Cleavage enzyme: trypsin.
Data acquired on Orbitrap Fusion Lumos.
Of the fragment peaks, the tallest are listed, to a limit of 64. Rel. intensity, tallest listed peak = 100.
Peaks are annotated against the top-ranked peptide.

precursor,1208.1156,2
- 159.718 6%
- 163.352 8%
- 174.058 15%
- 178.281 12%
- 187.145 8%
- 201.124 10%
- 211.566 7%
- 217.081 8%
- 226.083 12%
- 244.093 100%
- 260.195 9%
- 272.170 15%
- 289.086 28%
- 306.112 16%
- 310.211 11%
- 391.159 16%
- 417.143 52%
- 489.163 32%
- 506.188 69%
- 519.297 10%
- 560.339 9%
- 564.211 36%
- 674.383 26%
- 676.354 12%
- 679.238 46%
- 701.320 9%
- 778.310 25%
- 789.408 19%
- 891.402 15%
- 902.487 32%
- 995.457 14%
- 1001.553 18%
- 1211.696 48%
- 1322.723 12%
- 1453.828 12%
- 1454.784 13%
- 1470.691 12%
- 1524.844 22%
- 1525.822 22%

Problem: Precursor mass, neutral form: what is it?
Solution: (m/z − 1.00728) × 2 = 2414.217 Da.

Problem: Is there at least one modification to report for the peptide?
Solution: Yes. Mods: acetylation on the N-terminus.

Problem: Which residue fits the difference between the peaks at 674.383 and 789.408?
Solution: That is a gap of 115.025, so it matches aspartate (D) (residue mass 115.027).

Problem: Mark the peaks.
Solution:
y2: 260.195
y6: 560.339
y7: 674.383
y8: 789.408
y9: 902.487
y10: 1001.553
y12: 1211.696
y15: 1524.844
b1: 174.058
b2: 289.086
b3: 417.143
b4: 564.211
b5: 679.238
b6: 778.310
b7: 891.402
y13-NH3: 1322.723
internal-DQ: 244.093
internal-PIV: 310.211
internal-DQF: 391.159
internal-DQFD: 506.188

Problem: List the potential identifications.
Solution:
1. [+42.0106]-MDQFDVIANQPIVIDNGSGVIK	0.99

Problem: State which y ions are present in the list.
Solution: y2, y6, y7, y8, y9, y10, y12 and y15.

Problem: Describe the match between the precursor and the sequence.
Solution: Referenced to the computed m/z of 1208.1149, the error is +0.6 ppm.

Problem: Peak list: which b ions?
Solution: b1, b2, b3, b4, b5, b6 and b7.